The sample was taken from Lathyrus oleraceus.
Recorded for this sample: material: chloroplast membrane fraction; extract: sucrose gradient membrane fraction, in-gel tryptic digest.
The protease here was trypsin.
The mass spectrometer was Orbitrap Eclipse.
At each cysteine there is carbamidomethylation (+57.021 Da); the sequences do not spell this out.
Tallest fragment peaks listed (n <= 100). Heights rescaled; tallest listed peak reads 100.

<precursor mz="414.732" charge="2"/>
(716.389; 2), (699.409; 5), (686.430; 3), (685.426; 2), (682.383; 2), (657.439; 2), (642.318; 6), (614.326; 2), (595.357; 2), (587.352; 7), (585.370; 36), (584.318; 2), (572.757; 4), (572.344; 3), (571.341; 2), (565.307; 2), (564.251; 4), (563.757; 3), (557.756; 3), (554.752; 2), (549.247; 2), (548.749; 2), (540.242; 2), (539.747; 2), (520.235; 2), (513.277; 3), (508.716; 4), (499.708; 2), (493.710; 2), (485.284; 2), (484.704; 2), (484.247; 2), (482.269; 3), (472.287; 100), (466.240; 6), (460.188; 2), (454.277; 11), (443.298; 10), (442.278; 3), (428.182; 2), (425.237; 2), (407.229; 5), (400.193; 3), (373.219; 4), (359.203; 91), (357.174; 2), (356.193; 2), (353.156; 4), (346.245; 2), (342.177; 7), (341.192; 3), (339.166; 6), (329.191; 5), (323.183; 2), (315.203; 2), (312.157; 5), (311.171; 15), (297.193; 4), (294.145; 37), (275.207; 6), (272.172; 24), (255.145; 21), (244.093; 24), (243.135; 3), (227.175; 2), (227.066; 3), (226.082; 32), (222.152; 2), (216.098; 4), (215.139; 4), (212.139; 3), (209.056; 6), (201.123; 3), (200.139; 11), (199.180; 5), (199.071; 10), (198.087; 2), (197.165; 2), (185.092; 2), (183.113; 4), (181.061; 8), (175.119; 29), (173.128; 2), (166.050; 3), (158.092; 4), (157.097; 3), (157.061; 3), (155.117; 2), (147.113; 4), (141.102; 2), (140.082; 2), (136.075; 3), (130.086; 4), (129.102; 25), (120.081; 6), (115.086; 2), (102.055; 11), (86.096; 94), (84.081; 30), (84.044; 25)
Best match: ENLLSPR
Confidence: 70%
Lower-ranked matches: ENILSPR [30%]
These differ only by I and L, which have the same mass.
Explained peaks (best match): 84.04 E-18 immonium, 86.10 L/I immonium, 102.06 a1, 157.10 internal SP-28, 158.09 y1-17, 173.13 internal LS-28, 175.12 y1, 183.11 internal LS-18, 185.09 internal SP, 199.18 internal LL-28, 201.12 internal LS, 216.10 a2, 226.08 b2-18, 227.07 b2-17, 227.18 internal LL, 244.09 b2, 255.15 y2-17, 272.17 y2, 339.17 b3-18, 341.19 y3-18, 342.18 y3-17, 357.17 b3, 359.20 y3, 454.28 y4-18, 472.29 y4, 585.37 y5, 682.38 y6-17, 699.41 y6